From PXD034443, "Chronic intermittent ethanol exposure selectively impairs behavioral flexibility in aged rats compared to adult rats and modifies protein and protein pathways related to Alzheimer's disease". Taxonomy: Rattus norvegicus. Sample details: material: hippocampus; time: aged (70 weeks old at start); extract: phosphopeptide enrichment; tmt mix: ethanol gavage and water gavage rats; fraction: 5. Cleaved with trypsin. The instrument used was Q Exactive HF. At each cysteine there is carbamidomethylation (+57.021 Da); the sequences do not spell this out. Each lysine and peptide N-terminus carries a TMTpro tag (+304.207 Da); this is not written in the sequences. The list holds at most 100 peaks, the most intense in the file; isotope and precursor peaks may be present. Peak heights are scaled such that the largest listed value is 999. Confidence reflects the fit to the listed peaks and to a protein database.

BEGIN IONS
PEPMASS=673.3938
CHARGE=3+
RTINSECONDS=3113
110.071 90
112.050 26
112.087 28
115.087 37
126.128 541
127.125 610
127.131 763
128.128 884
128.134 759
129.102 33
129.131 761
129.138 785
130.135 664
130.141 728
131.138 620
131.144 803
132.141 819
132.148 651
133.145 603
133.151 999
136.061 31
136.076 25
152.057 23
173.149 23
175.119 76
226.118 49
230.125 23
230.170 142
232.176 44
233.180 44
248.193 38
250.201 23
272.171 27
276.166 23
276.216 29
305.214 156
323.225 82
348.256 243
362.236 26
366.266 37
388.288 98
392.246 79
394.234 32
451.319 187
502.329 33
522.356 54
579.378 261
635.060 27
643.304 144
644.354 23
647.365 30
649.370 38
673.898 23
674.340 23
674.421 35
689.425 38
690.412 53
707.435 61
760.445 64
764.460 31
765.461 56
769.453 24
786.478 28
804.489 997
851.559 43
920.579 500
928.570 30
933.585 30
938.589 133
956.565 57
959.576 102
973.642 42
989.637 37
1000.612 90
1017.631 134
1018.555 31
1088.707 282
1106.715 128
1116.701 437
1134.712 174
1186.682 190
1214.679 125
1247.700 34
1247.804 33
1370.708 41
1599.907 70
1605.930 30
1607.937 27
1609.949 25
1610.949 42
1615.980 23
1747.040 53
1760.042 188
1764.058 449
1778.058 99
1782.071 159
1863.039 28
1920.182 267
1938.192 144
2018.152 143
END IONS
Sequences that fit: {"GKGS(ph)PVPQGAK": "99%"}
Mods: phosphorylation on S4
Error: +2.6 ppm
Explained intensity: 76%
Cleavages seen: 8 of 10
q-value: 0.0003
Annotation: 451.319: y1; 522.356: y2; 579.378: y3; 707.435: y4; 804.489: y5; 1000.612: y7; 362.236: b1; 851.559: b3; 1018.555: b4; 1214.679: b6; 689.425: y4-H2O; 690.412: y4-NH3; 394.234: y5-NH3^2+; 920.579: b4-H3PO4; 1017.631: b5-H3PO4; 1116.701: b6-H3PO4; 647.365: b7-H2O^2+; 1186.682: a6; 2018.152: parent; 305.214: whole tag; 126.128: tag reporter; 127.125: tag reporter; 127.131: tag reporter; 128.128: tag reporter; 128.134: tag reporter; 129.131: tag reporter; 129.138: tag reporter; 130.135: tag reporter; 130.141: tag reporter; 131.138: tag reporter; 131.144: tag reporter; 132.141: tag reporter; 132.148: tag reporter; 133.145: tag reporter; 133.151: tag reporter